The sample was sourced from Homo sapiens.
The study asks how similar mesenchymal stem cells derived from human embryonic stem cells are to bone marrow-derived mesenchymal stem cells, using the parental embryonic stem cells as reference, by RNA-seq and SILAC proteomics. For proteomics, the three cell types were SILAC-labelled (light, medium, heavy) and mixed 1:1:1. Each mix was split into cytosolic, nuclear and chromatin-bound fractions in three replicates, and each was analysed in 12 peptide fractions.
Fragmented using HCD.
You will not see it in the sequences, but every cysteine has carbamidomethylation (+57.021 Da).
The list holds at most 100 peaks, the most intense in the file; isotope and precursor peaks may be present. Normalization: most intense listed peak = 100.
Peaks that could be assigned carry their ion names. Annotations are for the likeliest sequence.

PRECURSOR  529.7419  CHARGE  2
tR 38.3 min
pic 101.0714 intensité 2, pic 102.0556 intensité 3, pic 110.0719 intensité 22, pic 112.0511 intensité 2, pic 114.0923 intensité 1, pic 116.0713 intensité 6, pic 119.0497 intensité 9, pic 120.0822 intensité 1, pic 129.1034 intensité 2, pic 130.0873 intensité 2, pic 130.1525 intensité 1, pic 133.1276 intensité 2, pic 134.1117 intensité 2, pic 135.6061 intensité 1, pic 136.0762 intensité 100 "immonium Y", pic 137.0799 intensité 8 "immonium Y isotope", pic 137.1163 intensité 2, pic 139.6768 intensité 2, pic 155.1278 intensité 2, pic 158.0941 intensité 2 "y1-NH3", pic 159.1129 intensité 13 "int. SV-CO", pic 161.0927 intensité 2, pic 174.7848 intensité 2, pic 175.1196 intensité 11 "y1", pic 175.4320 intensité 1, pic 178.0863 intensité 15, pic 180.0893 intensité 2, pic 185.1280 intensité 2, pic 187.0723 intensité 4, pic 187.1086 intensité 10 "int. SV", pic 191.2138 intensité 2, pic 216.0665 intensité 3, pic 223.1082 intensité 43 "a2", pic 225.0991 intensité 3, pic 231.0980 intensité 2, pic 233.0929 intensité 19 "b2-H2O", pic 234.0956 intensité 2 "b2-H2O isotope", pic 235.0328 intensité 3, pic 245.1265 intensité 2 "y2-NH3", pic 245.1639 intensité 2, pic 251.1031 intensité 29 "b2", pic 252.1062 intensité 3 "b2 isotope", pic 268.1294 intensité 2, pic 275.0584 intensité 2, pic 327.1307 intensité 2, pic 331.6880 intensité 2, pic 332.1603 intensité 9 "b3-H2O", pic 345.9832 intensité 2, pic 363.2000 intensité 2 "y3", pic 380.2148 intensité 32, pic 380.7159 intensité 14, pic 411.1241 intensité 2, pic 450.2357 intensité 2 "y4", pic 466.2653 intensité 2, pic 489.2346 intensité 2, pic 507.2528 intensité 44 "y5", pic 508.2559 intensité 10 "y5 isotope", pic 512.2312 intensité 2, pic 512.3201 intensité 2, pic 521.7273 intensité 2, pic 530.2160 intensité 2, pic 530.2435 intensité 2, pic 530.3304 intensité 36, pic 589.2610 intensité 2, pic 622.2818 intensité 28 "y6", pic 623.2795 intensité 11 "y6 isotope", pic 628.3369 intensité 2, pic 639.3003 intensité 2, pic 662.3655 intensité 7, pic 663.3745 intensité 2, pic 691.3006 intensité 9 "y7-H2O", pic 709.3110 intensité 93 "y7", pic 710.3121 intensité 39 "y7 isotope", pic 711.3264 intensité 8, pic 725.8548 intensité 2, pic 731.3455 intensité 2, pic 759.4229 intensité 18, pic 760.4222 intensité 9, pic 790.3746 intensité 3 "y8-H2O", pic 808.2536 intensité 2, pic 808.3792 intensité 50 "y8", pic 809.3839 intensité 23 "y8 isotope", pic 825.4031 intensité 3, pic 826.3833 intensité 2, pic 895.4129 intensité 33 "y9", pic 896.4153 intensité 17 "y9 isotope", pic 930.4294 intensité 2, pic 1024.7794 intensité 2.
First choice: YSVSDGSTSR
Assignment confidence: 99%
Modifications: none
Formula: C42H67N13O19
Calculated monoisotopic mass: 1057.4676 Da
Error: +1.5 ppm
Intensity explained: 69%
Bonds covered: 8 of 9
Species: Homo sapiens
Neutral mass: 1057.469 Da
Residues the ladder does not order: T8-S9